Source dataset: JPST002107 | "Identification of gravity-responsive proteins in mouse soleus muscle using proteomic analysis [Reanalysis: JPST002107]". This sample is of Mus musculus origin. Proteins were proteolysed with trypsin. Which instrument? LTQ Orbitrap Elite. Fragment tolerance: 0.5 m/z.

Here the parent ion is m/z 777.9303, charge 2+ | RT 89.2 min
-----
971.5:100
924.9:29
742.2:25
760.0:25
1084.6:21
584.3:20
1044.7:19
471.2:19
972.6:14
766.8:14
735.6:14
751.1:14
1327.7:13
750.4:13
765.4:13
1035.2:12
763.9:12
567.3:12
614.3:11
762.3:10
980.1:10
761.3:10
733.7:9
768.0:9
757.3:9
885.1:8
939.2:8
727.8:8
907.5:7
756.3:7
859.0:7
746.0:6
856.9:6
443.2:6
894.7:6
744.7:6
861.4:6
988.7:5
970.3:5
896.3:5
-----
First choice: (cam)-GIGWIPIGSLEVEK, very low
Marked peaks:
-----
971.5:100 "y9"
924.9:29 "?"
742.2:25 "?"
760.0:25 "?"
1084.6:21 "y10"
584.3:20 "b5"
1044.7:19 "?"
471.2:19 "b4"
972.6:14 "y9 isotope"
766.8:14 "?"
735.6:14 "?"
751.1:14 "?"
1327.7:13 "y12"
750.4:13 "?"
765.4:13 "?"
1035.2:12 "?"
763.9:12 "?"
567.3:12 "b5-NH3"
614.3:11 "?"
762.3:10 "?"
980.1:10 "?"
761.3:10 "y7"
733.7:9 "?"
768.0:9 "?"
757.3:9 "?"
885.1:8 "?"
939.2:8 "?"
727.8:8 "?"
907.5:7 "?"
756.3:7 "?"
859.0:7 "?"
746.0:6 "?"
856.9:6 "?"
443.2:6 "a4"
894.7:6 "?"
744.7:6 "?"
861.4:6 "?"
988.7:5 "?"
970.3:5 "?"
896.3:5 "?"
-----